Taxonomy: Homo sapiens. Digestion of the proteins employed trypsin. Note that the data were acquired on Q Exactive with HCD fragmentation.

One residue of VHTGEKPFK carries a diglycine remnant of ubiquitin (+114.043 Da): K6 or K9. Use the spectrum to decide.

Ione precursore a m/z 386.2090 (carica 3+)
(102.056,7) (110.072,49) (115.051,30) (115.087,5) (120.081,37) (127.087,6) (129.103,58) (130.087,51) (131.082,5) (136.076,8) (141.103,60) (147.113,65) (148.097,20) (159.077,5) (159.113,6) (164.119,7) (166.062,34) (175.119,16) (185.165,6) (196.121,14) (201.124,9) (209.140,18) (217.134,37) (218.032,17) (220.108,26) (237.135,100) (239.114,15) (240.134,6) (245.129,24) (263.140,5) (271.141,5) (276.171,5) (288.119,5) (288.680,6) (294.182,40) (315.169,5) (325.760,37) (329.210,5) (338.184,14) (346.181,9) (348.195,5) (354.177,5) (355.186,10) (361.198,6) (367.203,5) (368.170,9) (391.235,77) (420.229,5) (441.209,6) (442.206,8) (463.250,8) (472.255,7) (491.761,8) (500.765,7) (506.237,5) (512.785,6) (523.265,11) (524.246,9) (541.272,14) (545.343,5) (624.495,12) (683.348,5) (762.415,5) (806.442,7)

Looking at y(1) at 147.113, y(2) at 294.182 and y(3) at 391.235, the match is with K6, not with K9. The site turns out to be K6: VHTGEK[GG]PFK.

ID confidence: almost certain
Peak identities: {"b(2)": 237.14, "y(3)": 391.24, "y(1)": 147.11, "y(1)-H2O": 129.10, "y(1)-NH3": 130.09, "H immonium": 110.07, "y(2)": 294.18, "int(PF-CO)": 217.13, "F immonium": 120.08, "int(PF)": 245.13, "a(2)": 209.14, "int(HT)": 239.11, "b(3)": 338.18, "y(3)(2+)": 196.12, "b(5)": 524.25, "E immonium": 102.06, "b(5)-H2O": 506.24, "y(5)": 762.42, "int(TG)": 159.08, "y(2)-H2O": 276.17, "int(TGE)": 288.12, "int(TG-CO)": 131.08}